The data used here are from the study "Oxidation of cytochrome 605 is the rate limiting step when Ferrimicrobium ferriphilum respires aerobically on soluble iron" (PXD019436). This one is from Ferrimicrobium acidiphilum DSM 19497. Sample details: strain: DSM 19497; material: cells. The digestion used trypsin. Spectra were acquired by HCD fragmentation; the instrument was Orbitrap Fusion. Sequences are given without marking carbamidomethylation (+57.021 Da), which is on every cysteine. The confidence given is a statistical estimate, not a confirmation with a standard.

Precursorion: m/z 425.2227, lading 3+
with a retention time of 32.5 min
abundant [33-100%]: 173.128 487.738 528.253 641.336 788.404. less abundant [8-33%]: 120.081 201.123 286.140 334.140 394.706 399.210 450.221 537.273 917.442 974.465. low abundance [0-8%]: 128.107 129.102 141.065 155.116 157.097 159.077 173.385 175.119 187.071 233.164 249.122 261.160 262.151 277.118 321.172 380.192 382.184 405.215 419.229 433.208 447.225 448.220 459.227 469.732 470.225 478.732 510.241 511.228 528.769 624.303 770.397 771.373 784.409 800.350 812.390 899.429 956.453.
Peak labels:
- a2, 173.128
- y4, 528.253
- y5, 641.336
- y8++, 487.738
- y6, 788.404
- y9++, 537.273
- y8, 974.465
- y3, 399.210
- b2, 201.123
- y6++, 394.706
- internal-VGE, 286.140
- internal-GEF, 334.140
- F immonium, 120.081
- y7-H2O++, 450.221
- y7, 917.442
- internal-VG, 157.097
- y2, 262.151
- internal-GE, 187.071
- y7++, 459.227
- y5++, 321.172
- y8-H2O++, 478.732
- y1, 175.119
- internal-GE-CO, 159.077
- internal-GEFL, 447.225
- y4-H2O, 510.241
- internal-FL-CO, 233.164
- internal-VGEF, 433.208
- y8-H2O, 956.453
- internal-FL, 261.160
- internal-VG-CO, 129.102
- y6-NH3, 771.373
- internal-EF, 277.118
- y6-H2O, 770.397
- y4-NH3, 511.228
- y7-H2O, 899.429
- internal-EF-CO, 249.122
- internal-LEH, 380.192
- y3-NH3, 382.184
Putative peptide: SIVGEFLEHSR - firm, 99%
Modified residues: none
Molecular formula: C56H88N16O18
Monoisotopic mass: 1272.6463 Da
Cleavages seen: 9 of 10
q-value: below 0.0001
Protein match: Polyphosphate kinase (ppk, A0A0D8FYC9)
Residues: 593-603
Precursor neutral mass: 1272.646 Da